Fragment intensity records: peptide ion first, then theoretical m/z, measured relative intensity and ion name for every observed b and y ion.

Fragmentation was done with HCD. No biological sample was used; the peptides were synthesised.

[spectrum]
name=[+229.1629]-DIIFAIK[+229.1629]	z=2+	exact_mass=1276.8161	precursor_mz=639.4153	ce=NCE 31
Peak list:
* Mz 707.465 Int 1000 y4
* Mz 571.365 Int 870 b3
* Mz 458.281 Int 750 b2
* Mz 345.197 Int 680 b1
* Mz 376.276 Int 630 y1
* Mz 820.549 Int 620 y5
* Mz 789.471 Int 580 b5
* Mz 560.397 Int 530 y3
* Mz 718.434 Int 460 b4
* Mz 902.555 Int 380 b6
* Mz 489.360 Int 360 y2
* Mz 933.633 Int 360 y6

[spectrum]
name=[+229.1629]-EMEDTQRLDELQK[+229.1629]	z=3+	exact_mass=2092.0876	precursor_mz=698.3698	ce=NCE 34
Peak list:
* Mz 680.393 Int 1000 y9++
* Mz 674.324 Int 720 b9++
* Mz 734.323 Int 710 b4
* Mz 746.461 Int 420 y4
* Mz 376.276 Int 340 y1
* Mz 504.334 Int 240 y2
* Mz 867.948 Int 240 y12++
* Mz 617.418 Int 210 y3
* Mz 861.488 Int 190 y5
* Mz 359.213 Int 180 b1
* Mz 560.269 Int 140 b7++
* Mz 619.296 Int 140 b3
* Mz 737.907 Int 130 y10++
* Mz 974.572 Int 130 y6
* Mz 738.846 Int 120 b10++
* Mz 859.417 Int 110 b12++
* Mz 835.370 Int 80 b5
* Mz 963.429 Int 70 b6
* Mz 490.253 Int 50 b2
* Mz 802.428 Int 50 y11++
* Mz 795.388 Int 40 b11++
* Mz 565.840 Int 20 y7++
* Mz 616.811 Int 20 b8++
* Mz 629.869 Int 20 y8++
* Mz 1347.641 Int 20 b9

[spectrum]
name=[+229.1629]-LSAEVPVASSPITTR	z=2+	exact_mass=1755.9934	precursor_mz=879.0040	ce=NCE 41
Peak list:
* Mz 630.366 Int 1000 b4
* Mz 729.434 Int 470 b5
* Mz 343.254 Int 390 b1
* Mz 430.286 Int 350 b2
* Mz 1028.573 Int 320 y10
* Mz 501.323 Int 310 b3
* Mz 175.119 Int 290 y1
* Mz 587.351 Int 150 y5
* Mz 1127.642 Int 110 y11
* Mz 1414.754 Int 90 y14
* Mz 276.167 Int 80 y2
* Mz 377.214 Int 70 y3
* Mz 832.452 Int 60 y8
* Mz 674.383 Int 50 y6
* Mz 761.415 Int 50 y7
* Mz 925.556 Int 50 b7
* Mz 1256.684 Int 40 y12
* Mz 1327.722 Int 40 y13
* Mz 826.487 Int 30 b6
* Mz 931.521 Int 30 y9
* Mz 1083.625 Int 30 b9
* Mz 381.211 Int 20 y7++
* Mz 996.593 Int 20 b8
* Mz 1582.889 Int 20 b14
* Mz 1170.657 Int 10 b10

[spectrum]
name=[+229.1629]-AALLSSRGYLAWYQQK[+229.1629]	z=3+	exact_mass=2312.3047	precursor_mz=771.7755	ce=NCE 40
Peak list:
* Mz 376.276 Int 1000 y1
* Mz 301.207 Int 550 b1
* Mz 485.328 Int 500 b3
* Mz 372.244 Int 450 b2
* Mz 598.413 Int 450 b4
* Mz 795.456 Int 430 y4
* Mz 504.334 Int 370 y2
* Mz 632.393 Int 340 y3
* Mz 685.445 Int 230 b5
* Mz 666.896 Int 220 b11++
* Mz 981.536 Int 210 y5
* Mz 1052.573 Int 180 y6
* Mz 759.935 Int 160 b12++
* Mz 1385.741 Int 140 y9
* Mz 631.377 Int 120 b10++
* Mz 1332.784 Int 110 b11
* Mz 464.793 Int 100 b7++
* Mz 905.496 Int 100 b14++
* Mz 841.467 Int 90 b13++
* Mz 914.999 Int 60 y13++
* Mz 1148.662 Int 60 b9
* Mz 1165.657 Int 60 y7
* Mz 574.835 Int 50 b9++
* Mz 858.457 Int 40 y12++
* Mz 971.541 Int 40 y14++
* Mz 1007.060 Int 40 y15++
* Mz 493.303 Int 30 b8++

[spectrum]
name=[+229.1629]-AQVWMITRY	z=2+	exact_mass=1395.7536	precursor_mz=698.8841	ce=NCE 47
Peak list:
* Mz 429.266 Int 1000 b2
* Mz 528.334 Int 980 b3
* Mz 714.414 Int 510 b4
* Mz 301.207 Int 410 b1
* Mz 845.454 Int 160 b5
* Mz 338.182 Int 60 y2
* Mz 552.314 Int 50 y4
* Mz 439.230 Int 40 y3
* Mz 683.354 Int 40 y5
* Mz 869.434 Int 40 y6
* Mz 182.081 Int 20 y1
* Mz 958.538 Int 20 b6
* Mz 968.502 Int 20 y7

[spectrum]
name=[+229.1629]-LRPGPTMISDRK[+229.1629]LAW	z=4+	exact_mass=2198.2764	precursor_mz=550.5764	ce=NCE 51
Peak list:
* Mz 343.254 Int 1000 b1
* Mz 205.097 Int 800 y1
* Mz 426.269 Int 689 b6++
* Mz 491.789 Int 578 b7++
* Mz 649.360 Int 444 b10++
* Mz 250.181 Int 333 b2++
* Mz 327.218 Int 267 b4++
* Mz 276.134 Int 222 y2
* Mz 451.792 Int 222 y5++
* Mz 727.411 Int 178 b11++
* Mz 499.355 Int 156 b2
* Mz 548.331 Int 156 b8++
* Mz 375.745 Int 89 b5++
* Mz 552.822 Int 89 y7++
* Mz 591.847 Int 89 b9++
* Mz 609.364 Int 89 y8++
* Mz 674.884 Int 89 y9++
* Mz 725.408 Int 89 y10++
* Mz 851.530 Int 89 b6
* Mz 982.571 Int 89 b7
* Mz 1297.714 Int 67 b10
* Mz 485.276 Int 44 b11+++
* Mz 653.430 Int 44 b4
* Mz 802.445 Int 44 y12++
* Mz 850.971 Int 44 y13++
* Mz 902.577 Int 44 y5
* Mz 298.708 Int 22 b3++

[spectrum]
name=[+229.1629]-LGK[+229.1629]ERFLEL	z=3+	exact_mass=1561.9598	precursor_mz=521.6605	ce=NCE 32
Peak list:
* Mz 443.792 Int 1000 b4++
* Mz 610.864 Int 1000 y8++
* Mz 132.102 Int 500 y1

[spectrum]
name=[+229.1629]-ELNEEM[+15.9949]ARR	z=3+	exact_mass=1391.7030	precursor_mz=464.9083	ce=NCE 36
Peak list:
* Mz 586.340 Int 1000 b3
* Mz 175.119 Int 920 y1
* Mz 715.382 Int 890 b4
* Mz 359.213 Int 860 b1
* Mz 472.297 Int 750 b2
* Mz 844.425 Int 320 b5
* Mz 201.632 Int 230 y3++
* Mz 331.220 Int 220 y2
* Mz 339.671 Int 130 y5++
* Mz 275.150 Int 110 y4++
* Mz 402.257 Int 90 y3
* Mz 166.114 Int 70 y2++
* Mz 609.803 Int 70 b8++
* Mz 517.756 Int 40 y8++
* Mz 549.293 Int 20 y4
* Mz 404.193 Int 10 y6++
* Mz 461.214 Int 10 y7++
* Mz 678.335 Int 10 y5
* Mz 991.460 Int 10 b6

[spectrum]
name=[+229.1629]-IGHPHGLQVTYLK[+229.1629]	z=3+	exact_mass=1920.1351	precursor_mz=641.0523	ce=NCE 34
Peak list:
* Mz 537.335 Int 1000 b3
* Mz 376.276 Int 720 y1
* Mz 414.738 Int 670 b6++
* Mz 753.471 Int 630 y4
* Mz 471.280 Int 450 b7++
* Mz 489.360 Int 390 y2
* Mz 386.227 Int 320 b5++
* Mz 852.539 Int 320 y5
* Mz 635.367 Int 270 b10++
* Mz 584.843 Int 230 b9++
* Mz 652.423 Int 230 y3
* Mz 980.598 Int 180 y6
* Mz 1150.703 Int 160 y8
* Mz 400.276 Int 150 b2
* Mz 692.911 Int 130 y10++
* Mz 771.446 Int 100 b5
* Mz 343.254 Int 70 b1
* Mz 644.385 Int 50 y9++
* Mz 1093.682 Int 50 y7
* Mz 269.171 Int 40 b3++
* Mz 634.387 Int 40 b4
* Mz 716.899 Int 40 b11++
* Mz 773.441 Int 30 b12++
* Mz 941.552 Int 30 b7
* Mz 317.697 Int 20 b4++
* Mz 828.468 Int 20 b6
* Mz 789.951 Int 10 y12++
* Mz 1069.610 Int 10 b8

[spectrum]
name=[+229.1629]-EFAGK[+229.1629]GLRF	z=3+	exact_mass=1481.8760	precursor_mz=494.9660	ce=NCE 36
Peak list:
* Mz 524.813 Int 1000 b6++
* Mz 581.355 Int 640 b7++
* Mz 562.843 Int 460 y8++
* Mz 359.213 Int 410 b1
* Mz 489.308 Int 390 y7++
* Mz 506.281 Int 380 b2
* Mz 496.302 Int 360 b5++
* Mz 166.086 Int 180 y1
* Mz 577.318 Int 110 b3
* Mz 492.293 Int 90 y4
* Mz 977.609 Int 90 y7
* Mz 453.790 Int 70 y6++
* Mz 634.340 Int 70 b4
* Mz 906.572 Int 40 y6
* Mz 322.187 Int 30 y2
* Mz 435.271 Int 30 y3

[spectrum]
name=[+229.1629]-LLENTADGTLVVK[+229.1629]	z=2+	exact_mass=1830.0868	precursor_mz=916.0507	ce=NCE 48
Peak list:
* Mz 343.254 Int 1000 b1
* Mz 376.276 Int 450 y1
* Mz 456.338 Int 400 b2
* Mz 585.381 Int 320 b3
* Mz 475.344 Int 250 y2
* Mz 699.424 Int 190 b4
* Mz 574.413 Int 100 y3
* Mz 800.472 Int 90 b5
* Mz 986.536 Int 90 b7
* Mz 1043.557 Int 50 b8
* Mz 845.566 Int 40 y6
* Mz 687.497 Int 30 y4
* Mz 871.509 Int 30 b6
* Mz 1144.605 Int 30 b9

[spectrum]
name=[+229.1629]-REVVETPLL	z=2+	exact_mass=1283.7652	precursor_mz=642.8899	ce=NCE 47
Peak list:
* Mz 421.750 Int 1000 b5++
* Mz 842.493 Int 510 b5
* Mz 386.271 Int 400 b1
* Mz 357.229 Int 370 b4++
* Mz 245.186 Int 340 y2
* Mz 614.382 Int 320 b3
* Mz 515.314 Int 290 b2
* Mz 899.508 Int 280 y8
* Mz 713.451 Int 270 b4
* Mz 472.274 Int 180 b6++
* Mz 342.239 Int 150 y3
* Mz 520.801 Int 130 b7++
* Mz 132.102 Int 100 y1
* Mz 943.541 Int 70 b6
* Mz 443.286 Int 10 y4

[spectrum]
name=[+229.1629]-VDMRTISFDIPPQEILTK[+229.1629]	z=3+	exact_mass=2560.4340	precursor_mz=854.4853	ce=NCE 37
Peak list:
* Mz 647.837 Int 1000 b9++
* Mz 577.853 Int 520 y8++
* Mz 590.407 Int 260 y3
* Mz 1294.666 Int 260 b9
* Mz 477.323 Int 250 y2
* Mz 376.276 Int 150 y1
* Mz 1057.646 Int 150 y7
* Mz 703.492 Int 140 y4
* Mz 752.905 Int 140 b11++
* Mz 444.266 Int 130 b2
* Mz 704.379 Int 120 b10++
* Mz 832.534 Int 120 y5
* Mz 1154.698 Int 110 y8
* Mz 529.326 Int 70 y7++
* Mz 1407.750 Int 50 b10
* Mz 731.407 Int 40 b4
* Mz 929.982 Int 40 b14++
* Mz 960.593 Int 40 y6
* Mz 865.461 Int 30 b13++
* Mz 1059.595 Int 30 y16++
* Mz 329.239 Int 20 b1
* Mz 516.789 Int 20 b7++
* Mz 1267.782 Int 20 y9
* Mz 590.323 Int 10 b8++
* Mz 986.524 Int 10 b15++